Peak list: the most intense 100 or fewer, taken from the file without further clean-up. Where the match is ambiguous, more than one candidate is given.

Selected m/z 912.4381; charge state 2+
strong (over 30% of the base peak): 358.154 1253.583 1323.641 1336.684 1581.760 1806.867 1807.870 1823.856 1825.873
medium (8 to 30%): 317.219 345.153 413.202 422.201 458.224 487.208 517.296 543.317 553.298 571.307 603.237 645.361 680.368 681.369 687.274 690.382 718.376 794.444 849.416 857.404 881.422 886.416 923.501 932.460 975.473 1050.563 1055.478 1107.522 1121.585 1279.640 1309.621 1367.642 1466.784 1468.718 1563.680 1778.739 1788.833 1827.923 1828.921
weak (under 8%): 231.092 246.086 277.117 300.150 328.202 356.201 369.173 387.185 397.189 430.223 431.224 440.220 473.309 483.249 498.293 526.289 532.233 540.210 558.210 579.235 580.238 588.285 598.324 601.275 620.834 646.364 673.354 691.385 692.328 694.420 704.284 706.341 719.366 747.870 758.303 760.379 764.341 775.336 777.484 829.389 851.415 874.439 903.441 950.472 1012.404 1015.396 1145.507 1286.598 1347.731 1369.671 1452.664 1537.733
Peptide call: ASEGLIFMTNDGDIVNK [90%]
Modified residues: none | Explained intensity: 20% | Bonds covered: 8 of 16
Annotated peaks:
y4	473.309
y6	645.361
y7	760.379
y9	975.473
y11	1253.583
b5	458.224
b6	571.307
b7	718.376
b8	849.416
b9	950.472
y8-NH3	857.404
b6-H2O	553.298
b9-H2O	932.460
a6	543.317
a7	690.382
parent-H2O²⁺	903.441
y6 M+1	646.364
a7 M+1	691.385
Probable second peptide in the scan: GWNMGGTAQELYEAGIK, charge 2, m/z 912.93; its peaks: y3 317.219, y5 517.296, b6 603.237, b7 704.284, y10 1121.585, b11 1145.507, y15 1581.760

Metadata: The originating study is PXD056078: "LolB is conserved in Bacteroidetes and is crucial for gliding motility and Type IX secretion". Sample source (organism): Flavobacterium johnsoniae. Digestion enzyme: trypsin. MS/MS acquired on timsTOF Pro.